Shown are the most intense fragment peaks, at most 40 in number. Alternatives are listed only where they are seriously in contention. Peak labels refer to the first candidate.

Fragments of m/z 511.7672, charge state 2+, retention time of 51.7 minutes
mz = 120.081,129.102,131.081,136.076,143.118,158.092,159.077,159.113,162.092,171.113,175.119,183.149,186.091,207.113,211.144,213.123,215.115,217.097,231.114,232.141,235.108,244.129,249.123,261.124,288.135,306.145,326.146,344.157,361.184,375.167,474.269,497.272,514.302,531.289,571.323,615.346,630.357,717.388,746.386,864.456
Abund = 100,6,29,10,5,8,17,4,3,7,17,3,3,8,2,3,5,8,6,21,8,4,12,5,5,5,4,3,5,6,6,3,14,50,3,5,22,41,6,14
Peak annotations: 120.081 immonium F, 131.081 a2, 143.118 int. GL-CO, 158.092 y1-NH3, 159.077 b2, 171.113 int. GL, 175.119 y1, 207.113 int. FS-CO, 215.115 y2-NH3, 217.097 int. FS-H2O, 232.141 y2, 235.108 int. FS, 244.129 int. SVG, 288.135 b3-H2O, 306.145 b3, 344.157 y3-NH3, 361.184 y3, 375.167 b4-H2O, 474.269 y4, 531.289 y5, 630.357 y6, 717.388 y7, 864.456 y8
Interpretation: SAFSVGLEGR - 99%
Modified residues: none | Elemental formula: C44H71N13O15 | Calculated mass: 1021.5193 Da | Matched intensity: 81% | Backbone bonds with an ion: 8 of 9 | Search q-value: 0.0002 | Stretches of unproven order: S1-A2

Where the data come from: Digestion: trypsin. Note that the instrument was Q Exactive.